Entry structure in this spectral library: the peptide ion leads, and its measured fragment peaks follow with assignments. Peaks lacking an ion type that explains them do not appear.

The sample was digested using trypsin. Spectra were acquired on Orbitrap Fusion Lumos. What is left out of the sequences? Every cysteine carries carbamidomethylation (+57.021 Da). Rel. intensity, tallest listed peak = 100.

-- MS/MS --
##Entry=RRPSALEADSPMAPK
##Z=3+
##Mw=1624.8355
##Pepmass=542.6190
         m/z    abundance          ion
   1625.8405        100.0    precursor
   1382.6805         52.8          b13
   1354.6864         46.4          a13
   1311.6462         70.2          b12
   1283.6497         41.0          a12
   1162.5927          7.4      b11-H2O
   1083.5496         43.1          b10
   1066.5123          1.4      b10-NH3
   1065.5391         16.4      b10-H2O
    996.5198         62.1           b9
    630.3246          4.1           y6
    590.8075          9.7        b11++
    551.3024          2.3       b5-NH3
    490.2514          1.7     b9-NH3++
    489.7599          1.5     b9-H2O++
    441.2494          2.0         b8++
    405.7309          3.9         b7++
    397.2215          1.2     b7-NH3++
    341.2113          1.5         b6++
    315.2033          7.0           y3
    244.1650         45.7           y2
    226.1541          9.9       y2-H2O
    147.1127          9.1           y1
    130.0860          2.4       y1-NH3
    129.1021         11.5       y1-H2O
    104.0525          1.0        imm M
Reliability: 99%

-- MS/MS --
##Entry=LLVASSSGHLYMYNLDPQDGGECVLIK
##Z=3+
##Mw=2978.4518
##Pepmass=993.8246
         m/z    abundance          ion
   1422.6918          4.8          b13
   1330.6166          8.8          y12
   1259.6429         14.4          b12
   1215.5997        100.0          y11
   1198.5802          8.5      y11-NH3
   1128.5992         31.4          b11
   1118.5504         11.1          y10
   1101.5349          8.3      y10-NH3
    990.4926         35.1           y9
    965.5376         24.2          b10
    937.5473          3.7          a10
    875.4642         23.7           y8
    852.4570         19.9           b9
    824.4617         12.7           a9
    818.4539          5.0           y7
    632.3824          6.4           y5
    584.2318          7.1 internal PQDGGE
    373.2801          7.1           y3
    373.1895          5.0 internal CVL
    341.1452         13.9 internal DPQ
    326.2440         11.5           b3
    278.1125          9.9  internal YN
    260.1986         10.7           y2
    228.1350          4.5  internal NL
    227.1754         40.8           b2
    226.1180         10.8  internal PQ
    199.1803         39.8           a2
    171.1129          3.5  internal VA
    147.1126         14.2           y1
    136.0755         18.1        imm Y
    130.0856          6.0       y1-NH3
    129.1017          5.1       y1-H2O
Reliability: 99%

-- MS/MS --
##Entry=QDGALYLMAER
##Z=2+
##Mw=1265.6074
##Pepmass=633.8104
         m/z    abundance          ion
   1138.5519         17.8          y10
   1023.5281         47.3           y9
    966.5062         12.6           y8
    895.4681         56.4           y7
    782.3849        100.0           y6
    631.2773          3.2       b6-NH3
    630.2919          3.0       b6-H2O
    619.3220         59.6           y5
    602.2967          2.9       y5-NH3
    506.2387         35.9           y4
    489.2104          2.7       y4-NH3
    468.2056         15.5       b5-NH3
    467.2248          5.2       b5-H2O
    439.2289          2.9     y7-H2O++
    375.1981         13.6           y3
    372.1502          6.7           b4
    358.1717          4.8       y3-NH3
    357.1745          3.0 internal DGAL
    355.1236         36.5       b4-NH3
    354.1395         13.3       b4-H2O
    304.1616          4.1           y2
    301.1136          8.2           b3
    284.0864         16.6       b3-NH3
    283.1039          5.1       b3-H2O
    277.1534          5.9  internal LY
    249.1597          5.0 internal LY-CO
    244.0926         16.0           b2
    227.0654         10.8       b2-NH3
    226.0820          9.4       b2-H2O
    216.0978          4.9           a2
    175.1187         20.2           y1
    136.0755          6.8        imm Y
    129.0648          2.8  internal GA
    101.0707          9.5           a1
Reliability: 99%

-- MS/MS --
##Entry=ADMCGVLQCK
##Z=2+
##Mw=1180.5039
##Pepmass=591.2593
         m/z    abundance          ion
    864.4039         94.7           y7
    847.3781          9.9       y7-NH3
    704.3748        100.0           y6
    647.3527         15.6           y5
    548.2846         65.1           y4
    435.2018         23.6           y3
    418.1736         33.0       y3-NH3
    417.1897         19.4       y3-H2O
    317.1269         22.0 internal CGV
    307.1425         60.0           y2
    289.1323          9.8       y2-H2O
    187.0709         17.0           b2
    159.0762         10.7           a2
    147.1126         41.4           y1
    133.0427         18.3   imm C(cam)
    130.0862         19.5       y1-NH3
    129.1021         39.5       y1-H2O
    104.0527         56.3        imm M
Reliability: 99%

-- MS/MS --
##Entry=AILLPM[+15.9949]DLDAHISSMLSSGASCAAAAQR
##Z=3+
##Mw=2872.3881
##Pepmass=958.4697
         m/z    abundance          ion
   2463.0952         47.8          y24
   2399.1118         44.7    y24-CH4SO
   1667.7697         19.3          y17
   1554.6968         22.2          y16
   1467.6611         10.3          y15
   1380.6190          9.7          y14
   1249.5837         15.6          y13
   1223.0385          6.7    y24-H2O++
   1136.5116         46.5          y12
   1049.4747         17.8          y11
    962.4387         29.4          y10
    905.4292          9.5           y9
    834.3925         22.4           y8
    747.3520         21.8           y7
    588.2277          5.8 internal PM[+15.9949]DLD
    587.3236         12.2           y6
    516.2885          7.8           y5
    445.2527          8.5           y4
    374.2149         12.5           y3
    360.1239          5.8 internal PM[+15.9949]D
    298.2117        100.0           b3
    185.1283         84.8           b2
    175.1180         14.0           y1
    157.1334         49.5           a2
    110.0711          6.2        imm H
Reliability: 98%